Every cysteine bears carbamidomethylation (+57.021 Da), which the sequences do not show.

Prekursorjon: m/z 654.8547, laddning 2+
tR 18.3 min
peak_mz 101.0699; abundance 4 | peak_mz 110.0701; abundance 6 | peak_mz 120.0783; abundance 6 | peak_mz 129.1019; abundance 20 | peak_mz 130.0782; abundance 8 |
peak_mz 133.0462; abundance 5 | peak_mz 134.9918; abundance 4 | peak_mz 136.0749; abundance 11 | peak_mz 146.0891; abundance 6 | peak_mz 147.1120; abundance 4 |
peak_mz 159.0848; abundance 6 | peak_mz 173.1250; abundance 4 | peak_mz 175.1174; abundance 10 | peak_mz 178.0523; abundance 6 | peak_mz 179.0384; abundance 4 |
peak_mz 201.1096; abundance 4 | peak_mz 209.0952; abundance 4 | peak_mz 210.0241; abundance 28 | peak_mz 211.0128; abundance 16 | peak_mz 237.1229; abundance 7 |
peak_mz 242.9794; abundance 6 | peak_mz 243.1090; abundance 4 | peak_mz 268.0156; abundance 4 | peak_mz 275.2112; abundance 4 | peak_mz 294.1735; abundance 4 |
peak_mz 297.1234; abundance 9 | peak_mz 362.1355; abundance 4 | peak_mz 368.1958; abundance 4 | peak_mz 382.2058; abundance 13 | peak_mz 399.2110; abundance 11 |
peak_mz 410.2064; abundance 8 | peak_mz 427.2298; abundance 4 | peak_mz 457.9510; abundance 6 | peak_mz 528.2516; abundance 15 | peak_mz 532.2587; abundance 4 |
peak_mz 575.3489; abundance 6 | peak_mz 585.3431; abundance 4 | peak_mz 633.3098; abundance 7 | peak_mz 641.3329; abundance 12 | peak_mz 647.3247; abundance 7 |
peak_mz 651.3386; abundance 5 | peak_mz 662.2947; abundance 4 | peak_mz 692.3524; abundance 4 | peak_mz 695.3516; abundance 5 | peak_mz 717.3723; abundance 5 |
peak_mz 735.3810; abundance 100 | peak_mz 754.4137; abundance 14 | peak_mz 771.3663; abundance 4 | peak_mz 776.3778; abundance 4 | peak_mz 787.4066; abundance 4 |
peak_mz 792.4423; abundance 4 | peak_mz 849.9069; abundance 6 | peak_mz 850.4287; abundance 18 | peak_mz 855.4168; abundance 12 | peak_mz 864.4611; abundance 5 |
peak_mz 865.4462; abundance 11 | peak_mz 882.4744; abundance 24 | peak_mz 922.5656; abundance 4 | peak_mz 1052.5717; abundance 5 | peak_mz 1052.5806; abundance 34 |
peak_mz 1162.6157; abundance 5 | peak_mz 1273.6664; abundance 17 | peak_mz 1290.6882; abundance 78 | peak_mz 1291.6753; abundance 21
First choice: QQGIQLLEHSR (secure, 99%)
Formula: C55H93N19O18
Monoisotopic mass: 1307.6946 Da
Precursor mass error: +0.2 ppm
Explained intensity: 26%
Bonds covered: 7 of 10
Annotated peaks:
peak_mz 101.0699; abundance 4; ion a1 | peak_mz 110.0701; abundance 6; ion immonium H | peak_mz 120.0783; abundance 6; ion ? | peak_mz 129.1019; abundance 20; ion ? | peak_mz 130.0782; abundance 8; ion ? |
peak_mz 133.0462; abundance 5; ion ? | peak_mz 134.9918; abundance 4; ion ? | peak_mz 136.0749; abundance 11; ion ? | peak_mz 146.0891; abundance 6; ion ? | peak_mz 147.1120; abundance 4; ion ? |
peak_mz 159.0848; abundance 6; ion ? | peak_mz 173.1250; abundance 4; ion ? | peak_mz 175.1174; abundance 10; ion y1 | peak_mz 178.0523; abundance 6; ion ? | peak_mz 179.0384; abundance 4; ion ? |
peak_mz 201.1096; abundance 4; ion ? | peak_mz 209.0952; abundance 4; ion ? | peak_mz 210.0241; abundance 28; ion ? | peak_mz 211.0128; abundance 16; ion ? | peak_mz 237.1229; abundance 7; ion ? |
peak_mz 242.9794; abundance 6; ion ? | peak_mz 243.1090; abundance 4; ion ? | peak_mz 268.0156; abundance 4; ion ? | peak_mz 275.2112; abundance 4; ion ? | peak_mz 294.1735; abundance 4; ion ? |
peak_mz 297.1234; abundance 9; ion b3-NH3 | peak_mz 362.1355; abundance 4; ion ? | peak_mz 368.1958; abundance 4; ion ? | peak_mz 382.2058; abundance 13; ion ? | peak_mz 399.2110; abundance 11; ion y3 |
peak_mz 410.2064; abundance 8; ion b4-NH3 | peak_mz 427.2298; abundance 4; ion b4 | peak_mz 457.9510; abundance 6; ion ? | peak_mz 528.2516; abundance 15; ion y4 | peak_mz 532.2587; abundance 4; ion ? |
peak_mz 575.3489; abundance 6; ion ? | peak_mz 585.3431; abundance 4; ion ? | peak_mz 633.3098; abundance 7; ion ? | peak_mz 641.3329; abundance 12; ion y5 | peak_mz 647.3247; abundance 7; ion ? |
peak_mz 651.3386; abundance 5; ion b6-NH3 | peak_mz 662.2947; abundance 4; ion ? | peak_mz 692.3524; abundance 4; ion ? | peak_mz 695.3516; abundance 5; ion ? | peak_mz 717.3723; abundance 5; ion ? |
peak_mz 735.3810; abundance 100; ion ? | peak_mz 754.4137; abundance 14; ion y6 | peak_mz 771.3663; abundance 4; ion ? | peak_mz 776.3778; abundance 4; ion ? | peak_mz 787.4066; abundance 4; ion ? |
peak_mz 792.4423; abundance 4; ion ? | peak_mz 849.9069; abundance 6; ion ? | peak_mz 850.4287; abundance 18; ion ? | peak_mz 855.4168; abundance 12; ion ? | peak_mz 864.4611; abundance 5; ion y7-H2O |
peak_mz 865.4462; abundance 11; ion y7-NH3 | peak_mz 882.4744; abundance 24; ion y7 | peak_mz 922.5656; abundance 4; ion ? | peak_mz 1052.5717; abundance 5; ion ? | peak_mz 1052.5806; abundance 34; ion y9 |
peak_mz 1162.6157; abundance 5; ion y10-H2O | peak_mz 1273.6664; abundance 17; ion ? | peak_mz 1290.6882; abundance 78; ion ? | peak_mz 1291.6753; abundance 21; ion ?

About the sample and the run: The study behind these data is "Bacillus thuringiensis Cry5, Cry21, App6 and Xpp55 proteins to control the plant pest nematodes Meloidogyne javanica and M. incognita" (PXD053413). The sample was sourced from Bacillus thuringiensis. The peptides result from digestion with trypsin. Acquisition was done on TripleTOF 6600.